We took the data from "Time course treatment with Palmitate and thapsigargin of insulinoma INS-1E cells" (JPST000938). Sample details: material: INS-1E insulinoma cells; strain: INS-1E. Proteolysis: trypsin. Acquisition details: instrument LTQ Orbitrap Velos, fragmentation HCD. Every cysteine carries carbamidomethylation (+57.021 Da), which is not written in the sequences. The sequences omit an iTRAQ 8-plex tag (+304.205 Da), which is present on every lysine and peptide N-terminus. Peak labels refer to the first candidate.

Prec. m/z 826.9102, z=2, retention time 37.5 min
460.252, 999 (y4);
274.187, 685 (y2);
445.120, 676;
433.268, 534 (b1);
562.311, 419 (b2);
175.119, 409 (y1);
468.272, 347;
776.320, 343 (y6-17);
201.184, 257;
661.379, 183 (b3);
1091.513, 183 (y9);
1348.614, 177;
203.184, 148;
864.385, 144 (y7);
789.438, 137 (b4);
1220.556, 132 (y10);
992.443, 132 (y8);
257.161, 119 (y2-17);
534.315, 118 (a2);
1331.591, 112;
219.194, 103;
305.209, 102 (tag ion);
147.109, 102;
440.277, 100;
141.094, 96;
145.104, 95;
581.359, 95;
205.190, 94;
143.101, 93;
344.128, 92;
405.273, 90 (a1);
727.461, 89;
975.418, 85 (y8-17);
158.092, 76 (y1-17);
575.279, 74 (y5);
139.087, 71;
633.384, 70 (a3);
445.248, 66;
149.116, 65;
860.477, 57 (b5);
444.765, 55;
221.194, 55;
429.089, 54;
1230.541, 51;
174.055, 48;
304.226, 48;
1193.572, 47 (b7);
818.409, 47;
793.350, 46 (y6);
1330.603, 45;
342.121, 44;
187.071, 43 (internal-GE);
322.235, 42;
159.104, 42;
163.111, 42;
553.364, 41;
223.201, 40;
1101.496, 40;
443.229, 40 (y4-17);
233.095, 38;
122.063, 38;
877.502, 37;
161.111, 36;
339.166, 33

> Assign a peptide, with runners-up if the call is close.
QEVQAW(+31.99)DGEVR (90%)

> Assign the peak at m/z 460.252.
The ion y4 gives the peak at m/z 460.252; it corresponds to the last 4 residues (GEVR), charge 1+.

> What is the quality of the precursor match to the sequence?
Error in ppm: -3.0 (calculated m/z 826.9127).